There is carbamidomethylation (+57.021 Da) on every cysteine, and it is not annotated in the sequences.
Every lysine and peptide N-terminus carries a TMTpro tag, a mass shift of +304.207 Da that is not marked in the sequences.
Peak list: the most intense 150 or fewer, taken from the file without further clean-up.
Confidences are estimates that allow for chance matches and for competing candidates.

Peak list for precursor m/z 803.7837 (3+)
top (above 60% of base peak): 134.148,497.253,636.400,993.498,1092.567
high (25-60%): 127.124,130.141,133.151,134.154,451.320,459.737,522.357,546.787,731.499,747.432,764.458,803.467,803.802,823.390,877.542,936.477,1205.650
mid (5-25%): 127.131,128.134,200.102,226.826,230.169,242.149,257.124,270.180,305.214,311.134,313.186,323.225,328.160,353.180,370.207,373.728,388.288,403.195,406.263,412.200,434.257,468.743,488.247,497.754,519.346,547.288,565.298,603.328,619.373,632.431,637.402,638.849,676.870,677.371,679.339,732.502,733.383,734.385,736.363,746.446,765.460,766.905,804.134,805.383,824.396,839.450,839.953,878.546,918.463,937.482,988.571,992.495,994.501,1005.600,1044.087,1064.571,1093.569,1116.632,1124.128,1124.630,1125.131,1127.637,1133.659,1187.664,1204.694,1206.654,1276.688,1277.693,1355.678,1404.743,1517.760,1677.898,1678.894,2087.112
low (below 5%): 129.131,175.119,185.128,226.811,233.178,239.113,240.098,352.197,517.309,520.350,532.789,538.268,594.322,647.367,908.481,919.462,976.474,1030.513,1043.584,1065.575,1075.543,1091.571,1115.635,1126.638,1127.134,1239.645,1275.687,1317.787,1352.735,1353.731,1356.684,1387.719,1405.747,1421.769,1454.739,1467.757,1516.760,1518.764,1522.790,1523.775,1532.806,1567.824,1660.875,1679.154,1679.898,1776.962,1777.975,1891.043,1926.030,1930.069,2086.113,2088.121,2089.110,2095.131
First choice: EMNGSLGVLAQQLQNAK [99%]
Chemical formula: C91[13C]14H179N25[15N]4O32S; Calculated mass: 2408.3343 Da; Precursor error: -2.1 ppm; Share of listed intensity explained: 59%; Cleavages seen: 16 of 16; Precursor neutral mass: 2408.329 Da; Order not fixed by the main ion series: none
Peak assignments: tag reporter (127.124); tag reporter (127.131); tag reporter (128.134); tag reporter (129.131); tag reporter (130.141); tag reporter (133.151); tag reporter (134.148); tag reporter (134.154); int LA (185.128); int AQ (200.102); int QL (242.149); int QQ (257.124); int LGV (270.180); intact tag (305.214); int LAQ (313.186); int AQQ (328.160); int QQL (370.207); a1 (406.263); b1 (434.257); y1 (451.320); y2 (522.357); b2 (565.298); y3-NH3 (619.373); y3 (636.400); y3 M+1 (637.402); b3 (679.339); b4 (736.363); y4-H2O (746.446); y4-NH3 (747.432); y4 (764.458); y4 M+1 (765.460); b5 (823.390); b5 M+1 (824.396); y5 (877.542); y5 M+1 (878.546); a6 (908.481); b6-H2O (918.463); b6-H2O M+1 (919.462); b6 (936.477); b6 M+1 (937.482); b7-NH3 (976.474); y6-NH3 (988.571); b7 (993.498); b7 M+1 (994.501); y6 (1005.600); a8 (1064.571); a8 M+1 (1065.575); b8-NH3 (1075.543); b8 (1092.567); b8 M+1 (1093.569); y7-NH3 (1116.632); y7 (1133.659); y8 (1204.694); b9 (1205.650); b9 M+1 (1206.654); b10 (1276.688); b10 M+1 (1277.693); y9 (1317.787); b11-NH3 (1387.719); b11 (1404.743); b11 M+1 (1405.747); b12 (1532.806)

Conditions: Digestion protease: trypsin. The spectra were recorded on Orbitrap Fusion Lumos.